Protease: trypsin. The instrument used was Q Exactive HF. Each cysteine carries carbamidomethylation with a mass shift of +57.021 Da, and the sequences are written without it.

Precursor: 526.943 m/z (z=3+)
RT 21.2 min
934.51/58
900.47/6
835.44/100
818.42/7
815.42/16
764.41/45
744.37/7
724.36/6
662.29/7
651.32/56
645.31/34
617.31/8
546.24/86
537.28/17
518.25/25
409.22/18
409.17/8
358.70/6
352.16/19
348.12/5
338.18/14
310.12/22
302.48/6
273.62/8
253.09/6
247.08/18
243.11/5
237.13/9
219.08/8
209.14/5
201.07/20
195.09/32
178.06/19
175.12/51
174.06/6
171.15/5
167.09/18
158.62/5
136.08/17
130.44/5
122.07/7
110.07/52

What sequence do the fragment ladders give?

The precursor has m/z 526.943 and charge 3+, which gives a neutral mass of 1577.807 Da.

The y-ion series, read from the C-terminus, with a start of 19.018 (water plus a proton):
y1 175.12: +156.10 = R
y2 338.18: +163.06 = Y
y3 409.22: +71.04 = A
y4 537.28: +128.06 = Q
y5 651.32: +114.04 = N
y6 764.41: +113.09 = L/I
y7 835.44: +71.03 = A
y8 934.51: +99.07 = V
From the last y ion to the intact peptide (MH+): 644.30 = unidentified residues

Take a proton (1.007) as the start and read the b series from the N-terminus:
b2 195.09: +194.08 = perhaps G + H (order unknown)
b3 310.12: +115.03 = D
b5 546.24: +236.12 = perhaps H + V (order unknown)
b6 645.31: +99.07 = V
b7 744.37: +99.06 = V
b8 815.42: +71.05 = A

Together the steps give [194.08 Da]D[236.12 Da]VVALNQAYR, with each open stretch written as its mass. I and L are not distinguished.

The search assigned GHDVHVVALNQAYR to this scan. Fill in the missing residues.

- GH: calculated 194.080, observed 194.08
- VH: calculated 236.127, observed 236.12
Peptide mass: 1577.806 Da (calculated).

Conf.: firm
Ion assignments: 110.07: H immonium; 136.08: Y immonium; 167.09: a2; 175.12: y1; 195.09: b2; 209.14: int VH-CO; 237.13: int VH; 243.11: int NQ; 253.09: int HD; 273.62: b5²⁺; 310.12: b3; 338.18: y2; 352.16: int HDV; 409.22: y3; 518.25: a5; 537.28: y4; 546.24: b5; 617.31: a6; 645.31: b6; 651.32: y5; 744.37: b7; 764.41: y6; 815.42: b8; 818.42: y7-NH3; 835.44: y7; 934.51: y8